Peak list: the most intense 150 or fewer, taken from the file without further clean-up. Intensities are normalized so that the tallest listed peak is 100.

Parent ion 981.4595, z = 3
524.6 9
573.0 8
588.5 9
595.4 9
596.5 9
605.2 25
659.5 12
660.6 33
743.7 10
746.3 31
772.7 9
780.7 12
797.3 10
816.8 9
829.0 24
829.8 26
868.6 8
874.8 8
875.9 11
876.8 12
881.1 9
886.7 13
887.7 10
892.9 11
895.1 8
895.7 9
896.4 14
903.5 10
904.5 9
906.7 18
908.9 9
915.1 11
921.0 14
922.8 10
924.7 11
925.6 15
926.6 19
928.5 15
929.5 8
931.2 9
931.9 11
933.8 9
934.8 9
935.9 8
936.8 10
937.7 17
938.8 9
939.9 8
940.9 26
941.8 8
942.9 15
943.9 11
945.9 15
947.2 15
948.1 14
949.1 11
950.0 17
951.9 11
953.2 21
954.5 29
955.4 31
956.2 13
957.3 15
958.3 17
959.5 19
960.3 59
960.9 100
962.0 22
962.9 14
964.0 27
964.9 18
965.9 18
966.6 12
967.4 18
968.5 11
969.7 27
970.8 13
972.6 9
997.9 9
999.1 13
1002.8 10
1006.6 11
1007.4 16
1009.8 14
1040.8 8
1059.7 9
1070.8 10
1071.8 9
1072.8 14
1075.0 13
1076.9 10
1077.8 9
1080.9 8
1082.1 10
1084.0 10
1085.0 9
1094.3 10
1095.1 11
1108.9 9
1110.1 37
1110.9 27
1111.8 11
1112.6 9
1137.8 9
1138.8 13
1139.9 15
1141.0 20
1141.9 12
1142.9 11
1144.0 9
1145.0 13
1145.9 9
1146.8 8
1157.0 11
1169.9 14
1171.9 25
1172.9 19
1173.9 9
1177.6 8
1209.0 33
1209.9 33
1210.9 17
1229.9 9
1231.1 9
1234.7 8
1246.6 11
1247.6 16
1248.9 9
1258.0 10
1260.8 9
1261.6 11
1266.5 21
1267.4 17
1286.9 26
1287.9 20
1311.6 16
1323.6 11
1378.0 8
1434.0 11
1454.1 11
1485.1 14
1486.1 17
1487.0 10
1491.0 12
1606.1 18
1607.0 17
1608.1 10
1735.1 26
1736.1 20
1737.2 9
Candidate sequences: {"GGLALNHDFFVDFGDEPNGPALAHEM(+15.99)R": "near certain"}
Formula: C130H188N36O41S | Monoisotopic mass: 2941.3453 Da | Share of listed intensity explained: 19% | Backbone bonds with an ion: 15 of 26 | Protein: Methanethiol oxidase (SELMODRAFT_271931, D8SW97) | Position in protein: 439-465 | Species: Selaginella moellendorffii
Ion assignments: 588.5 [y4], 659.5 [y5], 746.3 [b14++], 772.7 [y6], 886.7 [y16++], 925.6 [b9], 940.9 [y8], 941.8 [y8 iso1], 997.9 [y9], 1009.8 [y18++], 1072.8 [b10], 1141.0 [y20++], 1171.9 [b11], 1172.9 [b11 iso1], 1209.0 [y11], 1266.5 [y22++], 1286.9 [b12], 1287.9 [b12 iso1], 1434.0 [b13], 1491.0 [b14], 1606.1 [b15], 1607.0 [b15 iso1], 1735.1 [b16], 1736.1 [b16 iso1]

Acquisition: In terms of species, the sample is from Selaginella moellendorffii. Conditions of this sample: run type: fraction series; material: green tissue; extract: native protein extract, size exclusion chromatography; fraction: SEC fraction 26. Digestion of the proteins employed trypsin. The measurements were made on Orbitrap Fusion Lumos. Fragment tolerance: 0.5 m/z.